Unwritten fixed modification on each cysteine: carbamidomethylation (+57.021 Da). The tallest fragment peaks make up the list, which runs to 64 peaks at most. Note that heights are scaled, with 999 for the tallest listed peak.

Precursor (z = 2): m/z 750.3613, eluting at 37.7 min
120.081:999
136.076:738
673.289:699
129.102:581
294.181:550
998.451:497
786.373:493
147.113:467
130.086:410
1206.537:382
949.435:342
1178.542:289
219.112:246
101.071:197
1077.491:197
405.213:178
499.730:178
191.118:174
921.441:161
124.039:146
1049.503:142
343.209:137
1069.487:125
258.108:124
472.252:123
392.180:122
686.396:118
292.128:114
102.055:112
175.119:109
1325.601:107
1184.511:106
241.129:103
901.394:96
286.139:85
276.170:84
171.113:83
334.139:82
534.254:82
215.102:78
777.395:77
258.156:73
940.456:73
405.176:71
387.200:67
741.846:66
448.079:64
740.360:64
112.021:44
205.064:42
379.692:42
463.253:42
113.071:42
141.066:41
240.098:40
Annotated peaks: 120.08 immonium F; 136.08 immonium Y; 673.29 b6; 129.10 y1-H2O; 294.18 y2; 786.37 b7; 147.11 y1; 130.09 y1-NH3; 1206.54 b10; 949.44 b8; 1178.54 a10; 101.07 immonium Q; 1077.49 b9; 405.21 y3-H2O; 921.44 a8; 1049.50 a9; 258.11 int. QE; 392.18 int. DLY; 292.13 int. YQ; 102.06 immonium E; 241.13 b2-NH3; 276.17 y2-H2O; 534.25 y4-NH3; 258.16 b2; 405.18 int. QEF; 387.20 b3; 741.85 parent-NH3 2+; 240.10 int. QE-H2O
ID: TREGNDLYQEFK
Confidence in the match: confident, 99%
Other contenders: none
Mods: none
Chemical formula: C65H98N18O23
Theoretical neutral mass: 1498.7052 Da
Error: +1.9 ppm
Share of listed intensity explained: 72%
Source protein: ATP synthase subunit beta (atpD, Q31KS4)
Residues: 196-207
Organism: Synechococcus elongatus
Measured neutral mass: 1498.708 Da
Stretches of unproven order: T1-R2, G4-D6

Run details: The sample is from Synechococcus elongatus PCC 7942 = FACHB-805. Conditions of this sample: strain: PCC 7942; material: isolated thylakoid membranes; genotype: wild type; medium: BG11; treatment: growth light (40 µmol photons m-2 s-1); time: 14 days. The digesting enzyme was trypsin. These spectra were measured on Q Exactive.